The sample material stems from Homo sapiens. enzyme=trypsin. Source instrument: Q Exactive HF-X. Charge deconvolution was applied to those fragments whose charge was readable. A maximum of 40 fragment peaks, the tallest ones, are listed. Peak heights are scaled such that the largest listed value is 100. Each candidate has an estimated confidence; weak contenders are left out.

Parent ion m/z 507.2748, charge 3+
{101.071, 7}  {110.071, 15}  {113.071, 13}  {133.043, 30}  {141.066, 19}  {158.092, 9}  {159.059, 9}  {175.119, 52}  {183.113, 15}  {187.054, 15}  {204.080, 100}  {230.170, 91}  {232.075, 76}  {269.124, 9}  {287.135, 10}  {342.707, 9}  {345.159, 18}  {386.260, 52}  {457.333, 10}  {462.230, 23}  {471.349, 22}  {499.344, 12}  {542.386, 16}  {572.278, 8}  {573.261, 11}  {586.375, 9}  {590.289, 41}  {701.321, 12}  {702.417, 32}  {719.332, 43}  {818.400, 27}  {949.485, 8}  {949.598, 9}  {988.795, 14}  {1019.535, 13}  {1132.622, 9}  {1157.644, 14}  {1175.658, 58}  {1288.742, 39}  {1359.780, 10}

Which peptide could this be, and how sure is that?
C(+57.02)AIK(+229.16)VEQSAER (prob. 99%)

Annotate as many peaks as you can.
204.080,a2
230.170,whole tag
232.075,b2
1175.658,y8
175.119,y1
719.332,y6
590.289,y5
1288.742,y9
702.417,b4
133.043,a1
818.400,y7
462.230,y4
471.349,internal-IK(+229.16)
345.159,b3
542.386,internal-AIK(+229.16)
1157.644,y8-H2O
701.321,y6-H2O
573.261,y5-NH3
457.333,internal-K(+229.16)V
1359.780,y10
287.135,y2-NH3
158.092,y1-NH3
342.707,b4-H2O^2
586.375,internal-K(+229.16)VE
572.278,y5-H2O
101.071,imm. Q